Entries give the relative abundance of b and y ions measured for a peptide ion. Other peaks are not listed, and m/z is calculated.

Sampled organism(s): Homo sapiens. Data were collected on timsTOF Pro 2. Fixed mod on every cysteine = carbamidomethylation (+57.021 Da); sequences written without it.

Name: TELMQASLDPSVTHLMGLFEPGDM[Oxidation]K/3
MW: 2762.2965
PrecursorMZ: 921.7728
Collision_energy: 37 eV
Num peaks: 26
231.098 100 b2
294.148 19 y2
344.182 53 b3
475.222 65 b4
563.249 42 y5
603.281 68 b5
674.318 27 b6
746.352 29 y13²⁺
761.350 29 b7
839.360 44 y7
874.434 20 b8
877.926 18 b16²⁺
887.929 31 y16²⁺
945.442 25 y17²⁺
962.979 29 b18²⁺
989.461 24 b9
1001.984 22 y18²⁺
1009.466 40 y9
1036.513 21 b19²⁺
1045.500 43 y19²⁺
1081.019 37 y20²⁺
1086.514 8 b10
1140.506 28 y10
1145.048 57 y21²⁺
1173.546 21 b11
1210.568 36 y22²⁺

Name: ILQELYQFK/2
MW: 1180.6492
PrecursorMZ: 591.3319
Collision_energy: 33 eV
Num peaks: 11
294.181 34 y2
355.234 61 b3
422.240 47 y3
484.277 28 b4
585.303 45 y4
597.361 27 b5
698.387 43 y5
760.424 29 b6
827.430 52 y6
955.488 100 y7
1068.572 11 y8

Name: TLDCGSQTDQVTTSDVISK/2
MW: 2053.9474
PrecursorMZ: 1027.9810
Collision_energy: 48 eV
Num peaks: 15
347.229 70 y3
446.297 42 y4
490.197 68 b4
561.324 85 y5
648.356 60 y6
749.404 69 y7
762.309 100 b7
850.452 58 y8
949.520 44 y9
978.383 29 b9
1077.579 68 y10
1192.606 36 y11
1205.510 42 b11
1306.558 23 b12
1421.712 49 y13

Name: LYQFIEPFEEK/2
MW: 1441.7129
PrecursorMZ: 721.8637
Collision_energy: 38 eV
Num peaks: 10
405.198 42 y3
405.213 55 b3
552.266 34 y4
649.319 100 y5
778.362 19 y6
891.446 24 y7
1038.514 52 y8
1038.530 19 b8
1166.573 30 y9
1167.572 31 b9

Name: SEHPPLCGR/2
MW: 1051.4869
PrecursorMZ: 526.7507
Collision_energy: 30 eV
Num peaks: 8
354.141 48 b3
392.171 18 y3
505.255 21 y4
602.308 47 y5
661.330 18 b6
699.361 100 y6
821.361 3 b7
836.420 11 y7

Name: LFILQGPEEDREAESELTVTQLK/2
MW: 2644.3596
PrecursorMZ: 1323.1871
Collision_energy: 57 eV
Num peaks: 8
260.197 43 y2
374.244 78 b3
388.255 85 y3
489.303 96 y4
588.372 100 y5
615.386 70 b5
672.408 69 b6
689.419 90 y6

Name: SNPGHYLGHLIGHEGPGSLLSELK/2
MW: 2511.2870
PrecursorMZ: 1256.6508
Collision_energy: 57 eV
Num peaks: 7
656.279 41 b6
769.363 10 b7
789.472 97 y7
943.546 100 y9
1000.567 73 y10
1189.611 93 b11
1266.669 82 y12

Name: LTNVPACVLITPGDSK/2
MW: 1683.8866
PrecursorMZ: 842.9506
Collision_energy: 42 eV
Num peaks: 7
503.246 100 y5
596.340 71 b6
604.294 80 y6
855.439 43 b8
929.530 17 y9
1257.651 35 y12
1356.719 62 y13

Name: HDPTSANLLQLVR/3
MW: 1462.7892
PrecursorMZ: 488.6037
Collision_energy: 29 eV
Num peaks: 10
253.093 51 b2
515.330 40 y4
538.226 17 b5
609.263 40 b6
628.414 51 y5
723.306 100 b7
741.498 47 y6
836.390 76 b8
855.541 30 y7
1077.532 36 b10

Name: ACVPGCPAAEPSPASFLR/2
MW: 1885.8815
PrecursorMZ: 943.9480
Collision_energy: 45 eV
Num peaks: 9
645.248 93 b6
690.393 100 y6
742.301 54 b7
813.338 75 b8
874.478 33 y8
884.375 54 b9
1003.521 47 y9
1074.558 49 y10
1242.648 74 y12

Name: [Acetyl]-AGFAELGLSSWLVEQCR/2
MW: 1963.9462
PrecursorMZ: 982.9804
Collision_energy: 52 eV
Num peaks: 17
318.145 73 b3
389.182 47 b4
463.208 76 y3
518.225 44 b5
592.251 49 y4
631.309 100 b6
688.330 32 b7
691.319 56 y5
801.414 66 b8
804.403 47 y6
888.446 80 b9
990.483 13 y7
1077.515 67 y8
1164.547 67 y9
1277.631 21 y10
1334.652 50 y11
1576.779 28 y13

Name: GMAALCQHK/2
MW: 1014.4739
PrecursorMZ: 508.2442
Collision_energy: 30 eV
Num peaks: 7
284.172 69 y2
444.228 18 b5
572.261 79 y4
685.345 91 y5
756.382 34 y6
827.419 48 y7
869.376 100 b8

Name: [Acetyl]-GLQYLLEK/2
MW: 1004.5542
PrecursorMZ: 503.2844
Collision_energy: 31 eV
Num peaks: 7
276.155 95 y2
341.182 35 b3
389.239 46 y3
617.329 50 b5
665.387 23 y5
730.413 100 b6
793.445 46 y6

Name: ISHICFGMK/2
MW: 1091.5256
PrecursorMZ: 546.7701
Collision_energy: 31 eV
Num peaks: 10
335.175 7 y3
338.182 99 b3
451.266 95 b4
482.243 86 y4
611.297 98 b5
642.274 52 y5
755.358 63 y6
815.387 48 b7
892.417 45 y7
979.449 100 y8